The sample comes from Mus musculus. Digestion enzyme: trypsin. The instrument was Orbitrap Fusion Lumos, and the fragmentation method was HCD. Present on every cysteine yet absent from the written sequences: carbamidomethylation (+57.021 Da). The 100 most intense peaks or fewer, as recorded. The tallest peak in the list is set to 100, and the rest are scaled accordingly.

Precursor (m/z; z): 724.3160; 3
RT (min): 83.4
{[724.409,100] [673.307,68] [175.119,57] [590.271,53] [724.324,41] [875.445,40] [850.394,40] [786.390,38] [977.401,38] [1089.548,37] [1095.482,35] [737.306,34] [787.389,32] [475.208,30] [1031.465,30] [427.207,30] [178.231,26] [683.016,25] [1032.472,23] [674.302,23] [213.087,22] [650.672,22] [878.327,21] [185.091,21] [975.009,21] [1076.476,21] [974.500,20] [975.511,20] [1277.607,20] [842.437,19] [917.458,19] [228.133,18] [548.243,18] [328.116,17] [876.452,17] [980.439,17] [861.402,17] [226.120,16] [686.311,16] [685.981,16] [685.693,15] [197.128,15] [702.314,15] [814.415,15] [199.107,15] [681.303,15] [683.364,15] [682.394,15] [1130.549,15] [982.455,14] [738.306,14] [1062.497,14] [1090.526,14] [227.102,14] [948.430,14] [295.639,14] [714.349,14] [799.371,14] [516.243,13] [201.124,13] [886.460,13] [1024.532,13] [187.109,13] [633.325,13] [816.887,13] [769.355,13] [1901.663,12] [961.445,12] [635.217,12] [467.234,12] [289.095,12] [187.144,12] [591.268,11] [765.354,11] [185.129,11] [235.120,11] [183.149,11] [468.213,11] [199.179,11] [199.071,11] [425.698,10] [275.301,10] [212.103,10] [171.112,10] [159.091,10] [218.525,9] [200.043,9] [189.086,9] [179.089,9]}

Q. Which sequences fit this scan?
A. DPDCFKDVVNMLM[Oxidation]YHDR
Confidence: 99%

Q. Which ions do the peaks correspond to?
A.
y1	175.119
a2	185.091
b2	213.087
y4^2	295.639
b3	328.116
y6^2	425.698
y3	427.207
y8-CH4SO^2	516.243
y8^2	548.243
y4	590.271
b5	635.217
y5-CH4SO	673.307
y16^3	685.981
y16^3+i	686.311
prec^3	724.324
y5	737.306
y5+i	738.306
y6-CH4SO	786.390
y6-CH4SO+i	787.389
y6	850.394
b7	878.327
b8	977.401
b9	1076.476
y8	1095.482
y9-CH4SO	1130.549